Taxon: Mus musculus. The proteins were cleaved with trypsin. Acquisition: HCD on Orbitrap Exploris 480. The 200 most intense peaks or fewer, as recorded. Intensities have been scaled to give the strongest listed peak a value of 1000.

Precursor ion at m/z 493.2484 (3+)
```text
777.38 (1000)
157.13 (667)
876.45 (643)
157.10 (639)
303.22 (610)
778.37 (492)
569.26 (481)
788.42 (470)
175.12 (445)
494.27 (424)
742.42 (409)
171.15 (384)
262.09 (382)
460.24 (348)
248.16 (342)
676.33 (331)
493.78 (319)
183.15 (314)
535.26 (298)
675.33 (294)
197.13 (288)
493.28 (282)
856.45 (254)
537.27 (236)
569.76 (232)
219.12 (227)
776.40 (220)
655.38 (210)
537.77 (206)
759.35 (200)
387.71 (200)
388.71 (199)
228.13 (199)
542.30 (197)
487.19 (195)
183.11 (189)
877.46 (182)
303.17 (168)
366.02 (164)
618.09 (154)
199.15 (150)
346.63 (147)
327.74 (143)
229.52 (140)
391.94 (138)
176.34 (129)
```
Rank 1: GVAINM(ox)VTEEDKR
ID confidence: almost certain
Modified residues: oxidation on M6; Monoisotopic mass: 1476.7242 Da; Mass error: -0.6 ppm; Bond coverage: 8 of 12; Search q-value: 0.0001; Source protein: Eukaryotic initiation factor 4A-I (Eif4a1, P60843); Species: Mus musculus
Identified fragments: {"157.10": "b(2)", "175.12": "y(1)", "228.13": "b(3)", "303.22": "y(2)", "537.27": "y(9)-CH4SO²⁺", "537.77": "y(9)-CH4SO²⁺ M+1", "569.26": "y(9)²⁺", "569.76": "y(9)²⁺ M+1", "676.33": "y(5)", "759.35": "y(6)-H2O", "777.38": "y(6)", "876.45": "y(7)"}